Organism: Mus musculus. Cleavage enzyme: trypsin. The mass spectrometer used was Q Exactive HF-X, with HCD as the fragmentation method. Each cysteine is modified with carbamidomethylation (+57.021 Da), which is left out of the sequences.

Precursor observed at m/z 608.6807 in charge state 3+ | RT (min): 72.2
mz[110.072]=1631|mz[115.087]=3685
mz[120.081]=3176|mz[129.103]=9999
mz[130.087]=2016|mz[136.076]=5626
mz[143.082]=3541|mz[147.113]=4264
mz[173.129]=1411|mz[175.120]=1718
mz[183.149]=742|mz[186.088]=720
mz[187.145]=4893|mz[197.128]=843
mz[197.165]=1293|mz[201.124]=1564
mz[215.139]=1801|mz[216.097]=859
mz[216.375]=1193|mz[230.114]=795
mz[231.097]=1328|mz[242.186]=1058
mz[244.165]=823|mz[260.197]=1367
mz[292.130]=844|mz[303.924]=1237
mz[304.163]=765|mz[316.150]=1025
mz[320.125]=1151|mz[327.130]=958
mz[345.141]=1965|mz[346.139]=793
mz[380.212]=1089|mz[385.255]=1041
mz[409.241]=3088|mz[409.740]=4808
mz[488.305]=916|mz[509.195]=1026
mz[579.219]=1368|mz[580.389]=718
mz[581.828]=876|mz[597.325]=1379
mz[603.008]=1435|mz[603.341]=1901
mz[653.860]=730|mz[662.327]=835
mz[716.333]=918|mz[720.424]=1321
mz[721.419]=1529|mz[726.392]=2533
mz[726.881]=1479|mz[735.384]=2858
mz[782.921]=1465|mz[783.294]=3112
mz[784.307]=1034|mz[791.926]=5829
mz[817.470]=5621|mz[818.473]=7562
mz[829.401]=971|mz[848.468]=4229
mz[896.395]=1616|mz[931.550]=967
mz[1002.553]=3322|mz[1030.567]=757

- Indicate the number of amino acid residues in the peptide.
  Residues: 16.

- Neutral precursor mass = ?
  1823.020 Da, obtained as 3 × (m/z − 1.00728).

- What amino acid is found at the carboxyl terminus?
  K, lysine.

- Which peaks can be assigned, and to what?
  147.113 [y1] | 260.197 [y2] | 187.145 [y3++] | 488.305 [y4] | 603.341 [y5] | 735.384 [y13++] | 791.926 [y14++] | 848.468 [y15++] | 242.186 [b2] | 782.921 [b14++] | 129.103 [y1-H2O] | 130.087 [y1-NH3] | 581.828 [y10-H2O++] | 603.008 [precursor-NH3+++]

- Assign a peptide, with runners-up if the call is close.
  KLLSSDRNPPIDDLIK
How sure: secure
Probable second peptide in the scan: AASDIAMTELPPTHPIR (3+, m/z 607.32): 143.082 [b2] | 175.120 [y1] | 230.114 [b3] | 345.141 [b4] | 385.255 [y3] | 817.470 [y7]